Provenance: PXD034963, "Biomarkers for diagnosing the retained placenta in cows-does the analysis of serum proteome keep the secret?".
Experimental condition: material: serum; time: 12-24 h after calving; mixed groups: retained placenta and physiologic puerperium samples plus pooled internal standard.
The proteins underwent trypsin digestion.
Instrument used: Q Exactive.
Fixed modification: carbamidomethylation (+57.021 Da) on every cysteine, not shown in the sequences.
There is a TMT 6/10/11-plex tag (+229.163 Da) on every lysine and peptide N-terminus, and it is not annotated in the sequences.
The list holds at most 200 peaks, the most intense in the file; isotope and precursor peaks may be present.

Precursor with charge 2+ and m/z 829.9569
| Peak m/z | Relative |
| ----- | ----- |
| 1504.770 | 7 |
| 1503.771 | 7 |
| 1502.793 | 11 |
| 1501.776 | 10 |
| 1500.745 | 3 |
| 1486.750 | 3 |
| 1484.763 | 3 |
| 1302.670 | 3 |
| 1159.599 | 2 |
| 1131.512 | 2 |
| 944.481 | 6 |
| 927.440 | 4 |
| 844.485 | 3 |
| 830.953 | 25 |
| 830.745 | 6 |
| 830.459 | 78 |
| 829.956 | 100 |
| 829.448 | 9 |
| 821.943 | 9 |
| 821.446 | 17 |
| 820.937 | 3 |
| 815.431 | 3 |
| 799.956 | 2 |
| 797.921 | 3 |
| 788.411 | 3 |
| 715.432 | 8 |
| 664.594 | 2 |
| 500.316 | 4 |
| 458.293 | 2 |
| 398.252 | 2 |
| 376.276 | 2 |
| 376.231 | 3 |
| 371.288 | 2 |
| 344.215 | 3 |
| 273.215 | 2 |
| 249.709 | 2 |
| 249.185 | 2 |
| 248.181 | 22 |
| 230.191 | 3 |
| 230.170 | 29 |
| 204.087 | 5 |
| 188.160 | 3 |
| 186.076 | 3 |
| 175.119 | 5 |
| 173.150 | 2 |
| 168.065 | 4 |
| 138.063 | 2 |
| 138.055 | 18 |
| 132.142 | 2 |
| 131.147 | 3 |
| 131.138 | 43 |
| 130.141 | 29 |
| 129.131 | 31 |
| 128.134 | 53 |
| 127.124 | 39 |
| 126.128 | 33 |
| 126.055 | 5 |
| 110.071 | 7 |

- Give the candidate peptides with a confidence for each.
  NRWEEPNQK (0.98)

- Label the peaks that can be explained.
  376.276 y1 +K, 715.432 y4 +PNQ, 1159.599 y7 +WEE, 344.215 b1 +N, 500.316 b2 +R, 815.431 b4 +WE, 944.481 b5 +E, 821.446 p-NH3++, 829.956 p++, 230.170 cleaved tag, 126.128 reporter, 127.124 reporter, 128.134 reporter, 129.131 reporter, 130.141 reporter, 131.138 reporter, 131.147 reporter, 132.142 reporter M+1, 821.943 p-NH3++ M+1, 830.459 p++ M+1

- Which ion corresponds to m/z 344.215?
  Assignment for m/z 344.215: b1, i.e. the first residue (N), charge 1+.

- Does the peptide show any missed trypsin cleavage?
  Uncut after R2; total 1.

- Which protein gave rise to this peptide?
  Complement C3 (C3, Q2UVX4), residues 1217 to 1225 (other genes whose proteins hold it: 1).

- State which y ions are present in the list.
  y1, y4 and y7.